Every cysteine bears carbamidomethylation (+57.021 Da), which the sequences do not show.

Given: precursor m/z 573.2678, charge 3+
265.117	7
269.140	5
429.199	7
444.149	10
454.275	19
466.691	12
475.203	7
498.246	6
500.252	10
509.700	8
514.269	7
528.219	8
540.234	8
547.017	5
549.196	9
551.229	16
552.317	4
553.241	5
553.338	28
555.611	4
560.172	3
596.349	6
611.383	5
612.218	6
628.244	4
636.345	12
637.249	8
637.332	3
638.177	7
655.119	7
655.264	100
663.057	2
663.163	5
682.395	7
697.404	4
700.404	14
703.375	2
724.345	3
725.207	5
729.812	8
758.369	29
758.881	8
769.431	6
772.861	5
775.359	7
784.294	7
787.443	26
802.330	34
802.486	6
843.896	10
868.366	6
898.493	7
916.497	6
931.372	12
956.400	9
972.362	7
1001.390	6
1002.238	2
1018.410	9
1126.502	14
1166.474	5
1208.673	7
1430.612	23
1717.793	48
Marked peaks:
* 454.28 = y4
* 509.70 = b8++
* 553.34 = y5
* 637.25 = b5-H2O
* 655.26 = b5
* 700.40 = y6
* 729.81 = b12++
* 769.43 = y7-H2O
* 787.44 = y7
* 802.33 = b6
* 898.49 = y8-H2O
* 916.50 = y8
* 931.37 = b7
* 1001.39 = b8-NH3
* 1018.41 = b8
Hits:
1) [Gln->pyro-Glu]-QREEEFESFVGHLK (very strong, 99%)
PTMs: cyclisation to pyroglutamate on the N-terminus; Monoisotopic mass: 1716.8107 Da; Intensity explained: 42%; Bond coverage: 7 of 13; Organism: Periconia digitata; Neutral mass: 1716.782 Da

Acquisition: This sample is of Periconia digitata origin. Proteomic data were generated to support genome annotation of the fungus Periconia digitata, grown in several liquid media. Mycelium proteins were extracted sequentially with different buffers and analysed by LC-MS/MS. Sample conditions: strain: Y3 (CNCM I-4278); material: mycelium. Enzyme used for proteolysis: trypsin. Acquisition was done on timsTOF Pro.